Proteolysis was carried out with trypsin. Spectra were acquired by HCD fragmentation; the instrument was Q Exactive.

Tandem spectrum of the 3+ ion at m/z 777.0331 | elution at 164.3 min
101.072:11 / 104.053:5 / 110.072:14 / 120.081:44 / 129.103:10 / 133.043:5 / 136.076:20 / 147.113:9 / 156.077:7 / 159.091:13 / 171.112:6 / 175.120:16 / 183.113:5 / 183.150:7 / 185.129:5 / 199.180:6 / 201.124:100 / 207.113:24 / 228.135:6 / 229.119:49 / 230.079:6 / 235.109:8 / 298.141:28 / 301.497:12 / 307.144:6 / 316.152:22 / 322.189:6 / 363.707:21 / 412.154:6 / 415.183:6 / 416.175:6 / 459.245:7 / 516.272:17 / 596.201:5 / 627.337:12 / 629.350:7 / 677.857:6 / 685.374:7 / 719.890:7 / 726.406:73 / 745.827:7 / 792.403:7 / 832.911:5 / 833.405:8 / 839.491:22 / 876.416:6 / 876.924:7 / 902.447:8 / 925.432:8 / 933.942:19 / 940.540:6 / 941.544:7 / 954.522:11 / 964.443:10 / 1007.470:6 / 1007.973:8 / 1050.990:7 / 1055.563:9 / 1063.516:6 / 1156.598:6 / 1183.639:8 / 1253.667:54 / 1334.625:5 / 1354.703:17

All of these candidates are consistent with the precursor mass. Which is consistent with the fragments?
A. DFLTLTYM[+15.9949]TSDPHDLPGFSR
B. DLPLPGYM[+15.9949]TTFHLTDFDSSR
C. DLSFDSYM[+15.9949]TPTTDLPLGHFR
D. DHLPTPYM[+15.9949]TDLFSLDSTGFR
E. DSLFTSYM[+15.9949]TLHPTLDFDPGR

C.

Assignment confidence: near certain
Annotated peaks: 104.053 (imm(M)); 110.072 (imm(H)); 120.081 (imm(F)); 136.076 (imm(Y)); 171.112 (internal LG); 175.120 (y1); 201.124 (a2); 207.113 (internal SF-CO); 229.119 (b2); 235.109 (internal SF); 298.141 (b3-H2O); 316.152 (b3); 322.189 (y2); 363.707 (y6++); 412.154 (internal YM[+15.9949]T); 415.183 (internal PTTD); 459.245 (y3); 516.272 (y4); 627.337 (y11++); 629.350 (y5); 677.857 (y12++); 726.406 (y6); 832.911 (y14++); 839.491 (y7); 876.416 (y15++); 876.924 (y15++ iso1); 925.432 (y16-NH3++); 933.942 (y16++); 954.522 (y8); 1007.470 (y17++); 1007.973 (y17++ iso1); 1050.990 (y18++); 1055.563 (y9); 1253.667 (y11); 1354.703 (y12)